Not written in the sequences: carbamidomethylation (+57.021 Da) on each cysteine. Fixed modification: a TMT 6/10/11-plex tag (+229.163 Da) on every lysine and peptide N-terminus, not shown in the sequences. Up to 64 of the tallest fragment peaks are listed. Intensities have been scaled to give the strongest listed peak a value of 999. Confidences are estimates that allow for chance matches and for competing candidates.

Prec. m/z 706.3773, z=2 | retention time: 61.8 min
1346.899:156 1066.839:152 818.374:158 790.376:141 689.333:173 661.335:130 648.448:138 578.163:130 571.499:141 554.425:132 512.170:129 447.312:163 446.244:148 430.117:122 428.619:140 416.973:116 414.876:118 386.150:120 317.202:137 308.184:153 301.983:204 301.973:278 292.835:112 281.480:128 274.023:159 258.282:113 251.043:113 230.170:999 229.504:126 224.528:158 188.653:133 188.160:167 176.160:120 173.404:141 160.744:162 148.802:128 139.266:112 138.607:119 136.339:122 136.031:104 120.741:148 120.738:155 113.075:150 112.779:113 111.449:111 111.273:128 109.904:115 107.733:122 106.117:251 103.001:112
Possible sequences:
  SENEEFAK (prob. 90%)
Mods: only the fixed ones | Elemental formula: C56[13C]8H100N12[15N]2O21 | Precursor mass error: +0.3 ppm | Share of listed intensity explained: 26% | Backbone bonds with an ion: 5 of 7 | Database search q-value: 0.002 | Protein match: MYND-type zinc finger-containing chromatin reader Zmynd8 (Zmynd8, Q7KRS9) | Organism: Drosophila melanogaster | Residues whose order the peaks leave open: N3-E4, A7-K8
Labelled peaks:
- 447.31: y2
- 317.20: b1
- 446.24: b2
- 689.33: b4
- 818.37: b5
- 661.34: a4
- 790.38: a5
- 230.17: tag ion

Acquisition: This one is from Drosophila melanogaster. iPOND (isolation of proteins on nascent DNA) coupled to TMT quantitative proteomics was used to identify replication fork-associated proteins in post-MZT Drosophila embryos and cultured S2 cells. EdU pulse-labelled samples were compared with thymidine chase controls across biological replicates multiplexed in one TMT experiment per system. Experimental condition: material: whole embryos; time: 3-5 h after egg laying (post-MZT); extract: iPOND streptavidin pull-down of EdU-labelled nascent chromatin; multiplexed conditions: EdU pulse and thymidine chase replicates. Protein digestion was performed with trypsin. Fragmented by HCD.